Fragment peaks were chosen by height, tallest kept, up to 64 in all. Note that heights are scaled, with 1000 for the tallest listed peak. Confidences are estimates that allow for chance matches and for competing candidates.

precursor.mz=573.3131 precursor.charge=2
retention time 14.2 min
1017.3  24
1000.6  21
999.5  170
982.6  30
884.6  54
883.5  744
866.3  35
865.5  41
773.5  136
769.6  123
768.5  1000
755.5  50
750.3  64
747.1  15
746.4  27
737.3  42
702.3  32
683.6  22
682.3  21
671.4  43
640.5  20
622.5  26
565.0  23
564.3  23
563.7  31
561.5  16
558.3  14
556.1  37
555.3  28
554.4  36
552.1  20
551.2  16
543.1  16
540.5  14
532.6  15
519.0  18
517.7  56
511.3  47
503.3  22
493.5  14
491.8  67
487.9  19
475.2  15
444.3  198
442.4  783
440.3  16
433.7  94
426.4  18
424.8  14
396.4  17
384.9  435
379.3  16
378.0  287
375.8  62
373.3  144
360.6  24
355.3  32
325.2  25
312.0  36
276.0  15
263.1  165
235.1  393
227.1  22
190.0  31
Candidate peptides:
1. YVDPVKAPEK - confident
PTMs: none
Theoretical neutral mass: 1144.6128 Da
Precursor error: -1.0 ppm
Backbone bonds with an ion: 6 of 9
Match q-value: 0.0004
Organism: Anaerotignum neopropionicum
Measured neutral mass: 1144.612 Da
Cleavage: one end was not made by the enzyme
Assignments:
y3: 373.3
y4: 444.3
y6: 671.4
y7: 768.5
y7^2: 384.9
y8: 883.5
y8^2: 442.4
b2: 263.1
b3: 378.0
b6: 702.3
b7: 773.5
b9: 999.5
y5-18: 554.4
y7-18: 750.3
y8-18: 865.5
b7-18: 755.5
a2: 235.1
precursor-18^2: 564.3
y7 iso1: 769.6
y8 iso1: 884.6
b9 iso1: 1000.6

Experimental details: Species in the dataset: Acetobacterium wieringae and Anaerotignum neopropionicum DSM 3847. The study asks how a synthetic co-culture of the carboxydotrophic acetogen Acetobacterium wieringae strain JM and the propionigenic Anaerotignum neopropionicum converts carbon monoxide into propionate. Co-cultures grown on CO with acetate were sampled for proteomics at the acetogenic phase (day 4) and at later propionigenic phases (days 11 and 15); gel lanes were cut into slices and measured separately. Conditions of this sample: strain: Acetobacterium wieringae strain JM + Anaerotignum neopropionicum DSM 3847; material: cell pellet; treatment: carbon monoxide with 20 mM acetate; medium: basal medium with 1 mM formate, 0.1 g/L yeast extract, 20 mM acetate, CO/N2/CO2 (50:30:20) headspace; time: day 4; extract: SDS lysate, in-gel trypsin digest; fraction: gel slice 1. Protein cleavage by trypsin. Spectra were acquired by CID fragmentation; the instrument was LTQ Orbitrap. Fragment m/z values are accurate only to about 0.5.